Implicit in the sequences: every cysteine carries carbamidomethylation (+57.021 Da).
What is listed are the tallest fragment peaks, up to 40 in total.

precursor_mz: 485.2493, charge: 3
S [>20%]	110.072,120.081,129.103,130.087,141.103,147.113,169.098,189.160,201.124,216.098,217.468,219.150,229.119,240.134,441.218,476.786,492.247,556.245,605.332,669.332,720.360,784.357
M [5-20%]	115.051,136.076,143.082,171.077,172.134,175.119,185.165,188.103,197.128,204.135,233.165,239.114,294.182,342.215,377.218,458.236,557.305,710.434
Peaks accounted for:
mz,ion
147.113,y(1)+ +K
294.182,y(2)+ +F
441.218,y(3)+ +M(ox)
556.245,y(4)+ +D
669.332,y(5)+ +L
784.357,y(6)+ +D
216.098,b(2)+ +NT
458.236,b(3)+ +K(gg)
557.305,b(4)+ +V
129.103,y(1)-H2O+
130.087,y(1)-NH3+
377.218,y(3)-CH4SO+
492.247,y(4)-CH4SO+
605.332,y(5)-CH4SO+
720.360,y(6)-CH4SO+
188.103,a(2)+
120.081,imm. F
Best hit: NTK(gg)VIDLDM(ox)FK
Est. probability: 99%
PTMs: a diglycine remnant of ubiquitin on K3 and oxidation on M9
Calculated monoisotopic mass: 1452.7283 Da
Explained intensity: 52%
Backbone bonds with an ion: 9 of 10
Protein match: Prolyl endopeptidase-like (PREPL, Q4J6C6)
Measured neutral mass: 1452.726 Da
Residues whose order the peaks leave open: N1-T2

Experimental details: Sample source (organism): Homo sapiens. Sample details: strain: U2OS; material: cells; treatment: MG132 (proteasome inhibitor); dose: 10 µM; time: 4 h; medium: DMEM with 10% fetal bovine serum; extract: diGly (K-ε-GG) antibody enrichment; fraction: pool P2. The digest was prepared with trypsin. The instrument was Q Exactive, and the fragmentation method was HCD.